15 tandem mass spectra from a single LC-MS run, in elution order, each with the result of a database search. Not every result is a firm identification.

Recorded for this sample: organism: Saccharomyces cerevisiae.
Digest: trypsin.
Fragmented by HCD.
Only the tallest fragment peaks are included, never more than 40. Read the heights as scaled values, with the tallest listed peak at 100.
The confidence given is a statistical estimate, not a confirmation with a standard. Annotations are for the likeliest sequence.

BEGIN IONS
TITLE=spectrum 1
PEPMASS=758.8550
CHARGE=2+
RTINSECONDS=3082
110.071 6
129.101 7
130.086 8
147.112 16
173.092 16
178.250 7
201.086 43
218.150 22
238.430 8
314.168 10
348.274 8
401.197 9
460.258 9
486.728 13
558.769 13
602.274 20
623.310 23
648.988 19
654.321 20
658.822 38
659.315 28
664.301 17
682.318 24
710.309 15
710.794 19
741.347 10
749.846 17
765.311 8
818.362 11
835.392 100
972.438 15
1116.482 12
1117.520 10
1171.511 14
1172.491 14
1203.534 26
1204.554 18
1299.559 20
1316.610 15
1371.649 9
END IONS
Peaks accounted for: -
Putative peptide: none found

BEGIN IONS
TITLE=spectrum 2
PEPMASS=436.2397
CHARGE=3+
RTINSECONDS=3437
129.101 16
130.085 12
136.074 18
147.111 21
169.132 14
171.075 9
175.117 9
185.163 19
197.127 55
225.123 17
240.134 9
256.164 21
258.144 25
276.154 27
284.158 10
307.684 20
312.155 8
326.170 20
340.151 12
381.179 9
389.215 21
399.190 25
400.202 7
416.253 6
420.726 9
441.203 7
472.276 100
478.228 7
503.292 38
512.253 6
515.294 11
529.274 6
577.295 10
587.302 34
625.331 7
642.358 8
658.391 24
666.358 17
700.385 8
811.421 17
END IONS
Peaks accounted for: -
Putative peptide: unassigned

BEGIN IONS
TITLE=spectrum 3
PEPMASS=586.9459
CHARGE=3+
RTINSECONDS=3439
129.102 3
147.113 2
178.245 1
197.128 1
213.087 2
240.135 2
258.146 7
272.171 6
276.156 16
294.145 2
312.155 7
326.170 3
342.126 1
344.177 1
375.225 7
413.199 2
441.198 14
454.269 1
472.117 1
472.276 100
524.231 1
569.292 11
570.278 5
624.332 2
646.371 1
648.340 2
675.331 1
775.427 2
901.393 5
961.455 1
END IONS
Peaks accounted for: -
Putative peptide: none found

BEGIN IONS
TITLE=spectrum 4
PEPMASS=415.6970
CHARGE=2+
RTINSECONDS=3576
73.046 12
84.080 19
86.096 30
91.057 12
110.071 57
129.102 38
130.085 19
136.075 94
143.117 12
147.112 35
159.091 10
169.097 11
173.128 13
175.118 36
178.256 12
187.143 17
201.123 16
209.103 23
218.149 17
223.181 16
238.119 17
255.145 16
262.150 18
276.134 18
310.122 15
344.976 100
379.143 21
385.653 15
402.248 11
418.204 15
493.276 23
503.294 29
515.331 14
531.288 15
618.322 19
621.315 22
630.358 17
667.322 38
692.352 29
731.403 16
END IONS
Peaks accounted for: [(147.11, "y1 +K"), (218.15, "y2 +A"), (493.28, "y5 +GFA"), (667.32, "y6 +C[+71.0371]"), (129.10, "y1-H2O"), (130.09, "y1-NH3"), (201.12, "y2-NH3"), (310.12, "a2"), (276.13, "internal-GFA"), (379.14, "internal-C[+71.0371]GF"), (84.08, "immonium K-NH3"), (136.08, "immonium Y")]
Putative peptide: YC[+71.0371]GFAAK, 0.80

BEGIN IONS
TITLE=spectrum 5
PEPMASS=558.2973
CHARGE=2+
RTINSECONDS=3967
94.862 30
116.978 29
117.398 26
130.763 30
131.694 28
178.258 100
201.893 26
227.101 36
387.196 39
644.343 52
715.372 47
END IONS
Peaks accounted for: [(644.34, "b7")]
Putative peptide: AVMGLATPEAR, 0.30

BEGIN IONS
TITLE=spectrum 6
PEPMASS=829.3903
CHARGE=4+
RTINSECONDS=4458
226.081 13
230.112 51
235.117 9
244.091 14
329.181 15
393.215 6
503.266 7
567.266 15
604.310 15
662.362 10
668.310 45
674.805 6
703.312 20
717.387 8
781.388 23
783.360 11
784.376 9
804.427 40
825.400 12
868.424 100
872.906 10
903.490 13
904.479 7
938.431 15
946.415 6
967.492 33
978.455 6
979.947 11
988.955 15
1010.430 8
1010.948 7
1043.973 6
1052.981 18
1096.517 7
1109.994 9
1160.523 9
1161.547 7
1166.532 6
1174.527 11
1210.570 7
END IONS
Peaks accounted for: [(393.22, "y3 +M[+15.9949]VK"), (567.27, "y4 +C[+71.0371]"), (668.31, "y5 +T"), (781.39, "y6 +I"), (868.42, "y7 +S"), (967.49, "y8 +V"), (1096.52, "y9 +E"), (1210.57, "y10 +N"), (230.11, "b2 +TQ"), (329.18, "b3 +V"), (662.36, "b6 +PHV"), (1160.52, "b10"), (872.91, "b15^2+"), (938.43, "b16^2+ +M"), (988.96, "b17^2+ +T"), (1052.98, "b18^2+ +Q"), (1109.99, "b19^2+ +N"), (1174.53, "b20^2+ +E"), (783.36, "b20^3+"), (503.27, "y4-CH4SO"), (604.31, "y5-CH4SO"), (804.43, "y7-CH4SO"), (903.49, "y8-CH4SO"), (979.95, "b17-H2O^2+"), (1043.97, "b18-H2O^2+"), (226.08, "internal-NE-H2O"), (235.12, "internal-PH"), (244.09, "internal-NE")]
Putative peptide: TQVPHVYTM[+15.9949]SPTKEEMTQNEVSITC[+71.0371]M[+15.9949]VK, 0.85

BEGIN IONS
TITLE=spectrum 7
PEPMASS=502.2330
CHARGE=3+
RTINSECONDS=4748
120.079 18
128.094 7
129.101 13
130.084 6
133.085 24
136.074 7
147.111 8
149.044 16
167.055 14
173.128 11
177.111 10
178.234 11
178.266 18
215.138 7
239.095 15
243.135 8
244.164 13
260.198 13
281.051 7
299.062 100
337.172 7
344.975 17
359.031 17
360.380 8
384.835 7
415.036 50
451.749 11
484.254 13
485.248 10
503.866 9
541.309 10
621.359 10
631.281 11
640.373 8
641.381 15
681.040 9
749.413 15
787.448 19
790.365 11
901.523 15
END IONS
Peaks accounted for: -
Putative peptide: unidentified

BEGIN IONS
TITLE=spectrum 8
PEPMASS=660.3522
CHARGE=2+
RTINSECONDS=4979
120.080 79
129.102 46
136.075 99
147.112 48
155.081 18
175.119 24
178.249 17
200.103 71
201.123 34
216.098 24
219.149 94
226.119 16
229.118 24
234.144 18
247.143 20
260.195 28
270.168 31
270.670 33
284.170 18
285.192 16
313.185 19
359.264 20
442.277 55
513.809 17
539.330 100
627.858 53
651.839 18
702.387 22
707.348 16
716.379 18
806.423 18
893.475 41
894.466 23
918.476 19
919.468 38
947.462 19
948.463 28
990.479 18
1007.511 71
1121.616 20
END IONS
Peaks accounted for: [(147.11, "y1 +K"), (260.20, "y2 +L"), (359.26, "y3 +V"), (893.48, "y8"), (1007.51, "y9 +N"), (200.10, "b3 +AGA"), (313.19, "b4 +L"), (129.10, "y1-H2O"), (990.48, "y9-NH3"), (285.19, "a4"), (651.84, "p-NH3^2+"), (120.08, "immonium F")]
Putative peptide: AGALNSNDAFVLK, 0.95
Modified residues: none
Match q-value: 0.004

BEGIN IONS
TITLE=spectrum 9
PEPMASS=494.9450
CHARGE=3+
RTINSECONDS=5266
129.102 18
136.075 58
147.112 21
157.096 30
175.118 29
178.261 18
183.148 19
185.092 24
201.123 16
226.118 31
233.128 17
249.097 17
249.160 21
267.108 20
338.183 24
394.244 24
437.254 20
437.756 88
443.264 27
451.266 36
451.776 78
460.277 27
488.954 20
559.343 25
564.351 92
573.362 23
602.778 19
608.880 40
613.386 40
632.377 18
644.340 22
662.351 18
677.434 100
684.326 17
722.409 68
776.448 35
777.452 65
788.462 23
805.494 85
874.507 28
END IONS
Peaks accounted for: [(147.11, "y1 +K"), (460.28, "y4 +EAI"), (559.34, "y5 +V"), (722.41, "y6 +Y"), (662.35, "b6"), (129.10, "y1-H2O"), (644.34, "b6-H2O"), (136.08, "immonium Y")]
Putative peptide: VKDFATVYVEAIK, 0.90
Modified residues: none
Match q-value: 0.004
Likely co-fragmented peptide: SPQLLIYR, 2+, precursor 495.29. Ions: y1 175.12, b2 185.09, y2 338.18, y3 451.27, y4 564.35, y5 677.43, y6 805.49

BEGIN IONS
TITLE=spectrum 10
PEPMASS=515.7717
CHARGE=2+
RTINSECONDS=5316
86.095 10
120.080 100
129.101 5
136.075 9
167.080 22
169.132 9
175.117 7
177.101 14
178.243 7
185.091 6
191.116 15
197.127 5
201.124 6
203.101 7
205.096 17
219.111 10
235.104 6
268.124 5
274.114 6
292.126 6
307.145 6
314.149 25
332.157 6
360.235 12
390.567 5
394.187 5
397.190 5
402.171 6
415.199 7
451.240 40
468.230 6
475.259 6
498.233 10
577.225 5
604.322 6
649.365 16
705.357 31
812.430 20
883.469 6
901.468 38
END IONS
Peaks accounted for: [(649.37, "y6"), (812.43, "y7 +Y"), (883.47, "y8 +A"), (219.11, "b2 +FA"), (129.10, "y1-H2O"), (191.12, "a2"), (292.13, "internal-AYG"), (86.10, "immonium L/I"), (120.08, "immonium F"), (136.08, "immonium Y")]
Putative peptide: FAYGGLQFK, 0.60

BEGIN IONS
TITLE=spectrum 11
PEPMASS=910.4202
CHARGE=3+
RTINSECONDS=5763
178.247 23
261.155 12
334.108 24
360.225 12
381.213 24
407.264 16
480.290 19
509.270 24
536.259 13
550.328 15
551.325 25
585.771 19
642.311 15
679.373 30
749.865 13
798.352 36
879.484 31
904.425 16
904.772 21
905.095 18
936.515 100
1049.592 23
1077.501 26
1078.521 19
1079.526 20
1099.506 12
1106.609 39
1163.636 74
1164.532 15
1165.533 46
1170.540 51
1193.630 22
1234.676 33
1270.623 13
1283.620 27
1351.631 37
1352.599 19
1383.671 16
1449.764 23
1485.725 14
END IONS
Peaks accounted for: -
Putative peptide: not identified

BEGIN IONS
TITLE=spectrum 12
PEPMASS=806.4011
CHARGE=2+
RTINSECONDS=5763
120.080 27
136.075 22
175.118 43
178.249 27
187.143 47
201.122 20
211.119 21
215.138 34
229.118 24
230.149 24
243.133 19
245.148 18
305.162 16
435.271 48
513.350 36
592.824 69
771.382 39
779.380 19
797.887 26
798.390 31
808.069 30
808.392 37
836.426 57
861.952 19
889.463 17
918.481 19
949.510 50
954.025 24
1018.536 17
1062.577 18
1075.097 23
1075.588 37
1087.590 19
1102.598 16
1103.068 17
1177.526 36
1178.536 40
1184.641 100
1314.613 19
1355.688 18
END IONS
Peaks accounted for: -
Putative peptide: unknown

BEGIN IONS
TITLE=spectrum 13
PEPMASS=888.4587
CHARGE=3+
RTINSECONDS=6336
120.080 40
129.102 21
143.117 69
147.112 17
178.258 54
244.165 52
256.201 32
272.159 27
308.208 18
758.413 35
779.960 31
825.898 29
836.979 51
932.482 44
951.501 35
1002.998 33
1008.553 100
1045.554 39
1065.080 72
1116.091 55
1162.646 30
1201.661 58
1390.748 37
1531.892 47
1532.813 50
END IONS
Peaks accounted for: -
Putative peptide: unidentified

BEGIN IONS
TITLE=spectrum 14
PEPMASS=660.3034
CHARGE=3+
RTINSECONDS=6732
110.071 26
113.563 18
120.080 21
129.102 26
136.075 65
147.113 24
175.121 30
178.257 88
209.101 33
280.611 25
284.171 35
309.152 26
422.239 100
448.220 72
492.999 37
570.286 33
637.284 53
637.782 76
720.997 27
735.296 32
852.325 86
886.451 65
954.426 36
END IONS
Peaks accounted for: -
Putative peptide: no reliable match

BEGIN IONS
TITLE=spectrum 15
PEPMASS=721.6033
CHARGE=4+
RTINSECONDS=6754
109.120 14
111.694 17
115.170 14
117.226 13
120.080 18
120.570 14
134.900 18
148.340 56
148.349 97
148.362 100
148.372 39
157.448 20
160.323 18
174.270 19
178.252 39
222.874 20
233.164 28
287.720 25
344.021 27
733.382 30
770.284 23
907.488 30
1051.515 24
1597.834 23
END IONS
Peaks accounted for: -
Putative peptide: not identified